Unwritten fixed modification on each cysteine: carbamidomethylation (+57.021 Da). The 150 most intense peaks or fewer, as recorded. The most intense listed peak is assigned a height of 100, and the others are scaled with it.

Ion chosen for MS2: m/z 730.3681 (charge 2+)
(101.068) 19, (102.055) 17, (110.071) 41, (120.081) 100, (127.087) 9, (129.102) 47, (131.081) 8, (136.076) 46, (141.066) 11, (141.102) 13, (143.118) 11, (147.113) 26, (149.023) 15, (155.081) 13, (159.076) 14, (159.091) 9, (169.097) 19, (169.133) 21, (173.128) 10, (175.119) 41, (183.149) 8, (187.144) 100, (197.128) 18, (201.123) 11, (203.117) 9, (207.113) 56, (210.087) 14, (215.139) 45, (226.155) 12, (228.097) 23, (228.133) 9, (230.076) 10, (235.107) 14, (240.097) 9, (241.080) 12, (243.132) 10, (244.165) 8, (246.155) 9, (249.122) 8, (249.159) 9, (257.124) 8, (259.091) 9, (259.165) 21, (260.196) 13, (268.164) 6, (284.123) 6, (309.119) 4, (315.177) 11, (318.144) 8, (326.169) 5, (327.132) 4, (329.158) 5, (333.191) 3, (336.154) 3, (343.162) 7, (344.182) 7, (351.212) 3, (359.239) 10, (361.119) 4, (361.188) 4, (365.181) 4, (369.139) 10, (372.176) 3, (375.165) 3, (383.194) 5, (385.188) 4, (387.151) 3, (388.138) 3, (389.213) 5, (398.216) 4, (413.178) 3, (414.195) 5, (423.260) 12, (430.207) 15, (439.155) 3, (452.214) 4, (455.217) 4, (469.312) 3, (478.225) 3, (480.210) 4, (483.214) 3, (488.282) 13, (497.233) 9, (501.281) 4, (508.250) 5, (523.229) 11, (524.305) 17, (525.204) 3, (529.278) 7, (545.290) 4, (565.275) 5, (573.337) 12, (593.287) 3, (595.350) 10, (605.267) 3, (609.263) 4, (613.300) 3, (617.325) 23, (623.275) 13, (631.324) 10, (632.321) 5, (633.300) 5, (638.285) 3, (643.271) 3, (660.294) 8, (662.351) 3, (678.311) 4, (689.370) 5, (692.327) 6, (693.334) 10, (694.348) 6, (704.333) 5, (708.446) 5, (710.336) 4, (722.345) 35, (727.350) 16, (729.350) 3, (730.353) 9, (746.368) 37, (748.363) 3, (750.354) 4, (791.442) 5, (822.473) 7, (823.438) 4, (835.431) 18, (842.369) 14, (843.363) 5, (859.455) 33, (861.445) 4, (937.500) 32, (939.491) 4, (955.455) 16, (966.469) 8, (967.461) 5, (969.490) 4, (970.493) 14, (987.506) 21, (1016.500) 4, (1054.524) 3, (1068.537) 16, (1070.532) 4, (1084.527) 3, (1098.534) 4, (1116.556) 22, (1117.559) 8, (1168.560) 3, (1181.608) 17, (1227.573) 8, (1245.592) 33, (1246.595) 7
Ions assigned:
102.055,immonium E
175.119,y1
187.144,a2
197.128,b2-H2O
215.139,b2
246.155,y2
326.169,b3-H2O
344.182,b3
359.239,y3
369.139,EEQ-H2O internal
372.176,LEE internal
387.151,EEQ internal
455.217,b4-H2O
488.282,y4
617.325,y5
746.368,y6
859.455,y7
969.490,y8-H2O
970.493,y8-NH3
987.506,y8
1098.534,y9-H2O
1116.556,y9
1117.559,y9 iso1
1227.573,y10-H2O
1245.592,y10
1246.595,y10 iso1
Top hit: TLEEQLEEEIAR
Chance of being right: 99%
Lower-ranked matches: none close
Formula: C61H102N16O25
Calculated mass: 1458.7202 Da
Bonds covered: 10 of 11
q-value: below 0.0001
Taxon: Schistosoma mansoni
Measured neutral mass: 1458.722 Da
Residues whose order the peaks leave open: T1-L2

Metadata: The sample analysed here came from Schistosoma mansoni. The sample: material: male head; time: adult, 45 days after mouse infection; sex: male. Enzymatic digestion was performed using trypsin.